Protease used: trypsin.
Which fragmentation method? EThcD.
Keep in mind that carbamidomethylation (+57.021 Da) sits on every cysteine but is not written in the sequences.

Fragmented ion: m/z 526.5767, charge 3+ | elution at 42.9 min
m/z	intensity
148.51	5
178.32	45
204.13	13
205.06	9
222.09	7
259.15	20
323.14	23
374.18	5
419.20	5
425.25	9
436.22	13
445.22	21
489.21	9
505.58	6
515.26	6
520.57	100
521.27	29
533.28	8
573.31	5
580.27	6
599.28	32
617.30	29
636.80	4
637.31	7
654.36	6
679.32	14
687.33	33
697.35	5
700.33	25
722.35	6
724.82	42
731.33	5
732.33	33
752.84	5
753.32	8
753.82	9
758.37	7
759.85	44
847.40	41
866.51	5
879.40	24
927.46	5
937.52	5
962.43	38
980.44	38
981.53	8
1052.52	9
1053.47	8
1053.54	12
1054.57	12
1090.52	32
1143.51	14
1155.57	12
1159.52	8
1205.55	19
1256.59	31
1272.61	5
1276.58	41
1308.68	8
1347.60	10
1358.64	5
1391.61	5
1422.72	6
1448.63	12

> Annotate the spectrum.
y2 204.13, b2 205.06, c2 222.09, c3 323.14, z4 374.18, b4 419.20, c4 436.22, z5 489.21, precursor-H2O 3+ 520.57, y10 2+ 580.27, c5 599.28, z6 617.30, y11 2+ 636.80, z12 2+ 679.32, y12 2+ 687.33, c6 700.33, c13 2+ 724.82, z7 732.33, z13 2+ 752.84, c7 847.40, z8 879.40, c8 962.43, z9 980.44, c9 1090.52, z10 1143.51, y10 1159.52, c10 1205.55, z11 1256.59, y11 1272.61, c11 1276.58, z12+H 1358.64, c12 1391.61, c13 1448.63

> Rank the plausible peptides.
GM[Oxidation]TLYTFDKDADGK
Probability correct: 0.99
Other possibilities: none

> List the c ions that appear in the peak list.
c2, c3, c4, c5, c6, c7, c8, c9, c10, c11, c12 and c13.

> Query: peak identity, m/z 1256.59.
The ion at m/z 1256.59 is z11, corresponding to the last 11 residues (LYTFDKDADGK), charge 1+.

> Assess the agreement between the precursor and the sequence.
m/z (calc) = 526.5766; error = +0.2 ppm.

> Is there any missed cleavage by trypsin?
1 missed, following K9.